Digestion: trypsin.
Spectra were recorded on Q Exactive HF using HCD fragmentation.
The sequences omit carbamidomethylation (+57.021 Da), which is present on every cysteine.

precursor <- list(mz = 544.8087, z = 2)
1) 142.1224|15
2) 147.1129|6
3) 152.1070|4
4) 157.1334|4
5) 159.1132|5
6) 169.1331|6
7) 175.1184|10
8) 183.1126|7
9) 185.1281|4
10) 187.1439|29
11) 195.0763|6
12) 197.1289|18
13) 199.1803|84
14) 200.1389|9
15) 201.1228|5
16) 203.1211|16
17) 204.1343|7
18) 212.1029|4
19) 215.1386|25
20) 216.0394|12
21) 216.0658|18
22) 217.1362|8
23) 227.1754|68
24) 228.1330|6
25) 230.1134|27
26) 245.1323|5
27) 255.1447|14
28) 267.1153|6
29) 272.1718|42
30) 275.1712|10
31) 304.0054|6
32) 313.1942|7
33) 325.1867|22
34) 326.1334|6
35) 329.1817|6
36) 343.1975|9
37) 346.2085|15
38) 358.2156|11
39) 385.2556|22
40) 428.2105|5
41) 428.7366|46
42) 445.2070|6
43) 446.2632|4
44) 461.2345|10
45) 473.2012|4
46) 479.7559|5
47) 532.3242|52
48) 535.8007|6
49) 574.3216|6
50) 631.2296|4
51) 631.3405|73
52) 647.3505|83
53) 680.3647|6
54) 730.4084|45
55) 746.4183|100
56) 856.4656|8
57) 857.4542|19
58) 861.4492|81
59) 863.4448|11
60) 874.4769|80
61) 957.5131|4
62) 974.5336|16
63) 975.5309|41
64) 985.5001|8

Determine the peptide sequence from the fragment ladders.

With m/z 544.8087 and charge 2+, the precursor has a neutral mass of 1087.603 Da.

y ladder, starting at 19.018 for water plus a proton, read from the C-terminus:
y1 175.1184: +156.1006 = R
y2 272.1718: +97.0534 = P
y3 385.2556: +113.0838 = L/I
y4 532.3242: +147.0686 = F
y5 647.3505: +115.0263 = D
y6 746.4183: +99.0678 = V
y7 874.4769: +128.0586 = Q
y8 975.5309: +101.0540 = T
Last y ion to whole peptide (MH+): 113.08 = L/I

Here is the b series, read from the N-terminus and starting from a proton (1.007):
b2 215.1386: +214.1313 = tentatively L/I + T, order unknown
b3 343.1975: +128.0589 = Q

ITQVDFLPR matches; calculated mass 1087.603 Da. Caveat: nothing in these steps tells L from I.

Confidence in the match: 99%
Assigned peaks: {"y1": 175.1184, "a2": 187.1439, "b2-H2O": 197.1289, "QV-CO internal": 200.1389, "TQ-H2O internal": 212.1029, "b2": 215.1386, "QV internal": 228.1330, "TQ internal": 230.1134, "y2-NH3": 255.1447, "y2": 272.1718, "b3-H2O": 325.1867, "TQV internal": 329.1817, "b3": 343.1975, "y3": 385.2556, "y7-H2O++": 428.7366, "y8-NH3++": 479.7559, "y4": 532.3242, "precursor-H2O++": 535.8007, "y5": 647.3505, "y6": 746.4183, "y7-H2O": 856.4656, "y7-NH3": 857.4542, "y7": 874.4769, "y8-H2O": 957.5131, "y8": 975.5309}